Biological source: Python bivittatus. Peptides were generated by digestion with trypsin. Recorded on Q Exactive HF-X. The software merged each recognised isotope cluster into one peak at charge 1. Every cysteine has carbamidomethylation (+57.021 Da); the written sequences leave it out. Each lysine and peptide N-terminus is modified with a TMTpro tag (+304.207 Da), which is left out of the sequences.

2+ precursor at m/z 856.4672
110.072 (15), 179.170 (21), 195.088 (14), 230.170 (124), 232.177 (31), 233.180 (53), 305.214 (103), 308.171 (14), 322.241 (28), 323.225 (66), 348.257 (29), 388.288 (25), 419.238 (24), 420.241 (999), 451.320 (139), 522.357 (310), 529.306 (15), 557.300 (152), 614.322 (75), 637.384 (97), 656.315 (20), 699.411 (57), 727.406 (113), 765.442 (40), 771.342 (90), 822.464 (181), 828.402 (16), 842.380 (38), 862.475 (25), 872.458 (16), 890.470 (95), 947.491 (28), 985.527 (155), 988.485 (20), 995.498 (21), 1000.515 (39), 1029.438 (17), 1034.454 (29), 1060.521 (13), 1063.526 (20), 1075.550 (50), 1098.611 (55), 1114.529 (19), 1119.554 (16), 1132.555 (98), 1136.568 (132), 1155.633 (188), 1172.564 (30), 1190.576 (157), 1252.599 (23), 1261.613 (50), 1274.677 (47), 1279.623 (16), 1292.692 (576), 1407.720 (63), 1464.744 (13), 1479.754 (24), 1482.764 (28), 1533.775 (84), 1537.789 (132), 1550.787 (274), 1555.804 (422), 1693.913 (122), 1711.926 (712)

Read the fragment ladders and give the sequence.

Precursor record: m/z 856.4672 | charge 2+ | neutral mass 1710.920 Da.

Reading the y ions from the C-terminus, with water plus a proton (19.018) as the start:
y1 451.320: +432.302 = K(+304.21)
y2 522.357: +71.037 = A
y3 637.384: +115.027 = D
y4 765.442: +128.058 = Q
y5 822.464: +57.022 = G
y6 985.527: +163.063 = Y
y7 1098.611: +113.084 = L/I
y8 1155.633: +57.022 = G
y9 1292.692: +137.059 = H
What remains between the final y ion and the whole peptide (MH+)? 419.24 = possibly D, after taking off the terminal +304.21

b series (read from the N-terminus; start 1.007, a proton):
b1 420.241: +419.234 = possibly D, after taking off the terminal +304.21
b2 557.300: +137.059 = H
b3 614.322: +57.022 = G
b4 727.406: +113.084 = L/I
b5 890.470: +163.064 = Y
b6 947.491: +57.021 = G
b7 1075.550: +128.059 = Q
b8 1190.576: +115.026 = D
b9 1261.613: +71.037 = A
Gap from the last b ion to MH+ - H2O: 432.30 = K(+304.21)

The steps fix [419.234 Da]HGLYGQDAK, where a mass stands for residues that they leave open. Leu and Ile weigh the same, so both are written L.

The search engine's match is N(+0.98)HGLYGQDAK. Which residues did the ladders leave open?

419.234 = (+304.21)-N(+0.98) (calculated 419.234)
The whole peptide comes to 1710.919 Da, against 1710.920 measured.

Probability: 0.99
Annotated peaks: 110.07: H immonium, 195.09: internal-HG, 305.21: whole tag, 308.17: internal-HGL, 420.24: b1+, 451.32: y1+, 522.36: y2+, 529.31: a2+, 557.30: b2+, 614.32: b3+, 637.38: y3+, 699.41: a4+, 727.41: b4+, 765.44: y4+, 822.46: y5+, 862.48: a5+, 872.46: b5-H2O+, 890.47: b5+, 947.49: b6+, 985.53: y6+, 1075.55: b7+, 1098.61: y7+, 1155.63: y8+, 1172.56: b8-H2O+, 1190.58: b8+, 1261.61: b9+, 1274.68: y9-H2O+, 1292.69: y9+, 1711.93: p+